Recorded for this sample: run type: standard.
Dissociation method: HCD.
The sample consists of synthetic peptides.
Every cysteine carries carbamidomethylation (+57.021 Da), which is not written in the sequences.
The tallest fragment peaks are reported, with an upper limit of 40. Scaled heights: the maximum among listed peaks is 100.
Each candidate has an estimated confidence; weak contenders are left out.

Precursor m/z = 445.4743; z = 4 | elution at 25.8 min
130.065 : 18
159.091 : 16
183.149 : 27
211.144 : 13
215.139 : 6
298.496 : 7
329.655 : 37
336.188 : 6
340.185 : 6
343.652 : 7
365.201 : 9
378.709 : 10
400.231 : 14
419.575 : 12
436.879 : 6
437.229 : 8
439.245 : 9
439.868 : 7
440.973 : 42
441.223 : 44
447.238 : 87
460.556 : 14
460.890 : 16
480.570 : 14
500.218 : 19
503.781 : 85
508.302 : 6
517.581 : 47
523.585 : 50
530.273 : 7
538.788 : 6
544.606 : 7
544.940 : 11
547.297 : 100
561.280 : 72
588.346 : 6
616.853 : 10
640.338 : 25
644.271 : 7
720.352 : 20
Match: PLECWSLHREAPQR
How sure: almost certain
Modified residues: only the fixed ones
Elemental formula: C77H119N25O22S
Mass error: -0.1 ppm
Share of listed intensity explained: 78%
Residues whose order the peaks leave open: R9-E10, P12-R14
Fragment annotation:
130.065 : 18 unassigned
159.091 : 16 imm. W
183.149 : 27 a2
211.144 : 13 b2
215.139 : 6 unassigned
298.496 : 7 y7+++
329.655 : 37 unassigned
336.188 : 6 y8+++
340.185 : 6 b3
343.652 : 7 unassigned
365.201 : 9 y9+++
378.709 : 10 y6++
400.231 : 14 y3
419.575 : 12 unassigned
436.879 : 6 b10+++
437.229 : 8 unassigned
439.245 : 9 unassigned
439.868 : 7 unassigned
440.973 : 42 precursor-H2O++++
441.223 : 44 precursor-NH3++++
447.238 : 87 y7++
460.556 : 14 b11+++
460.890 : 16 b11+++ 13C
480.570 : 14 y11+++
500.218 : 19 b4
503.781 : 85 y8++
508.302 : 6 unassigned
517.581 : 47 unassigned
523.585 : 50 y12+++
530.273 : 7 unassigned
538.788 : 6 y9-NH3++
544.606 : 7 unassigned
544.940 : 11 unassigned
547.297 : 100 y9++
561.280 : 72 y13+++
588.346 : 6 unassigned
616.853 : 10 unassigned
640.338 : 25 y10++
644.271 : 7 unassigned
720.352 : 20 y11++